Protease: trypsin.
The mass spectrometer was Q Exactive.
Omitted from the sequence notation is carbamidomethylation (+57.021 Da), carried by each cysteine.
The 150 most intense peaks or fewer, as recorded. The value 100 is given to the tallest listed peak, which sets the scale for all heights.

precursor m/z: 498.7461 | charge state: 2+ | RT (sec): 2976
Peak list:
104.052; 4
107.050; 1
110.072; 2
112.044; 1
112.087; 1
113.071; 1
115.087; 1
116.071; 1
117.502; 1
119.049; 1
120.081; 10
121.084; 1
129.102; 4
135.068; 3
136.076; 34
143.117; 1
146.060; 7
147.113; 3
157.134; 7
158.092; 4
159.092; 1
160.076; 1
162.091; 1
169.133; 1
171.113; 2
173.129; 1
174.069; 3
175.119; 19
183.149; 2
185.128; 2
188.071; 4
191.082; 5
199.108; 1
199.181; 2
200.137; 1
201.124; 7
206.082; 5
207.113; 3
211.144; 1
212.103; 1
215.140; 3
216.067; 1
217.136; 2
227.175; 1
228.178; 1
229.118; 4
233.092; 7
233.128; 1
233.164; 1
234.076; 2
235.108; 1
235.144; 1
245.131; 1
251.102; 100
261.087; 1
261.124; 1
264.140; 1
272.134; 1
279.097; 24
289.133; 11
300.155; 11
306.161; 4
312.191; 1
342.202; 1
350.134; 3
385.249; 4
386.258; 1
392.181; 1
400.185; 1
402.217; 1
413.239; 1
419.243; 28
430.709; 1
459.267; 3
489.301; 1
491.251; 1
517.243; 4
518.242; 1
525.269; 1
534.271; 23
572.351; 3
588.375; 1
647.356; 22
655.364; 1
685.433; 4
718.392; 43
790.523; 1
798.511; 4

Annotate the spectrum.
104.052 M immonium, 112.087 R-NH3 immonium, 136.076 Y immonium, 157.134 int(AI-CO), 158.092 y1-NH3, 175.119 y1, 185.128 int(AI), 201.124 int(ID-CO), 207.113 int(YA-CO), 217.136 int(IM-CO), 229.118 int(ID), 235.108 int(YA), 245.131 int(IM), 251.102 a2, 261.087 b2-H2O, 279.097 b2, 289.133 y2-NH3, 300.155 int(AID), 306.161 y2, 342.202 int(IDI), 350.134 b3, 402.217 y3-NH3, 413.239 int(AIDI), 419.243 y3, 517.243 y4-NH3, 518.242 y4-NH3 M+1, 534.271 y4, 647.356 y5, 718.392 y6

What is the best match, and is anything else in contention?
DYAIDIMR
Confidence: 99%
Further peaks fit a co-eluting peptide: TPLLLGLNR [z=2] - 199.108 b2, 312.191 b3, 459.267 y4, 572.351 y5, 685.433 y6